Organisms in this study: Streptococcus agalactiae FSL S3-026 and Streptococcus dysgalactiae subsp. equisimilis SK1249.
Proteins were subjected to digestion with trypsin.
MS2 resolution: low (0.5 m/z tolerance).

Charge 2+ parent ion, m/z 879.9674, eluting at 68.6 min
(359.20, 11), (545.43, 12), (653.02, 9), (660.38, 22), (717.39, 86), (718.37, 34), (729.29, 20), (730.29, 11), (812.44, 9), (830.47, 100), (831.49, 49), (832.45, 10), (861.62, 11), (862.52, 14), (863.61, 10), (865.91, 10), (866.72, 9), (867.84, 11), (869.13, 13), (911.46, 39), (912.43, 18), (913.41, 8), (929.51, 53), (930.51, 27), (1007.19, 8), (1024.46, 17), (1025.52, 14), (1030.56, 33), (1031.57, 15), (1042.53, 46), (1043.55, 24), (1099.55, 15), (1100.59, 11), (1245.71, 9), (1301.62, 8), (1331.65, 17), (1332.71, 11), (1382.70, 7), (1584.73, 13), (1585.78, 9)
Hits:
1. DAGALSDVTVIGDSVALR (confidence 0.99)
Formula: C74H127N21O28
Calculated mass: 1757.9159 Da
Matched intensity: 84%
Bond coverage: 10 of 17
Observed mass: 1757.920 Da
Residues whose order the peaks leave open: D1-L5, S6-V8, A16-L17
Peak identities:
359.20: y(3)
545.43: y(5)
660.38: y(6)
717.39: y(7)
718.37: y(7) M+1
729.29: b(8)
730.29: b(8) M+1
812.44: y(8)-H2O or b(9)-H2O
830.47: y(8)
831.49: y(8) M+1
911.46: b(10)-H2O
912.43: b(10)-H2O M+1
929.51: y(9)
930.51: y(9) M+1
1024.46: b(11)-H2O
1030.56: y(10)
1031.57: y(10) M+1
1042.53: b(11)
1043.55: b(11) M+1
1099.55: b(12)
1100.59: b(12) M+1
1301.62: b(14)
1331.65: y(13)
1332.71: y(13) M+1
1382.70: b(15)-H2O
1584.73: b(17)
1585.78: b(17) M+1